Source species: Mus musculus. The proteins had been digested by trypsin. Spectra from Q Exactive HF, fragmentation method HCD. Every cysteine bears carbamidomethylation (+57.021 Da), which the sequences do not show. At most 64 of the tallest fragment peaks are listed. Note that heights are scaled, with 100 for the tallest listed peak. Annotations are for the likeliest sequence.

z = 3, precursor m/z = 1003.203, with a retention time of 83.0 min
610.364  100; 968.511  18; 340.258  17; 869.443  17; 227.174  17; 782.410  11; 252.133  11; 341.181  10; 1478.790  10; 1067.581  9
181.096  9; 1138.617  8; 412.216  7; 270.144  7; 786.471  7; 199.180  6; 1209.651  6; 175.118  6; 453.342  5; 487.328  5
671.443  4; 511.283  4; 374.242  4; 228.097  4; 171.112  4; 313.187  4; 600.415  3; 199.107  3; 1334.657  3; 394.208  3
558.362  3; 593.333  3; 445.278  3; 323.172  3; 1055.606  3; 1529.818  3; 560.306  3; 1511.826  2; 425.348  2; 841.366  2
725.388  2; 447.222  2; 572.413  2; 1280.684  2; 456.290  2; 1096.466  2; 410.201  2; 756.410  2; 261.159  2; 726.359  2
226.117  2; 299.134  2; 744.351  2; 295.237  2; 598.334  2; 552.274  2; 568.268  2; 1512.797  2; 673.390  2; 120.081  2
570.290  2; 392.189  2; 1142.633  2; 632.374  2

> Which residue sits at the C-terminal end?
Arginine, R.

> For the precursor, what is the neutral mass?
3006.587 Da. Working: subtract the proton mass 1.00728 from the m/z, then multiply by 3.

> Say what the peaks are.
imm(F) (120.08), int(AV) (171.11), y1 (175.12), int(PT-18) (181.10), int(PT) (199.11), a2 (199.18), int(GPA) (226.12), b2 (227.17), int(PGP) (252.13), int(LF) (261.16), int(PTA) (270.14), int(AAAV) (313.19), int(PGPA) (323.17), b3 (340.26), int(APTA) (341.18), int(LLF) (374.24), int(PTAAA) (412.22), a4 (425.35), int(LLFA) (445.28), int(LFAD) (447.22), b4 (453.34), y4 (456.29), int(LLLF) (487.33), int(PTAAAV) (511.28), a5 (572.41), y6-17 (593.33), b5 (600.42), y6 (610.36), b6 (671.44), y7 (725.39), y8 (782.41), b7 (786.47), y9 (869.44), y10 (968.51), b10 (1055.61), y11 (1067.58), y12 (1138.62), b11 (1142.63), y13 (1209.65), y14 (1280.68), y16 (1478.79), b16 (1529.82)

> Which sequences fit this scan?
LLLLFADPTASASASAPTAAAVVSGDPGPALR - 99%

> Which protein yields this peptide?
Lysine-specific demethylase 3B (Kdm3b, Q6ZPY7), residues 13 to 44.

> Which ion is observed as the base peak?
That peak, m/z 610.364, is y6: the last 6 residues (PGPALR), charge 1+.

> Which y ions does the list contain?
y1, y4, y6, y7, y8, y9, y10, y11, y12, y13, y14 and y16.

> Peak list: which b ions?
b2, b3, b4, b5, b6, b7, b10, b11 and b16.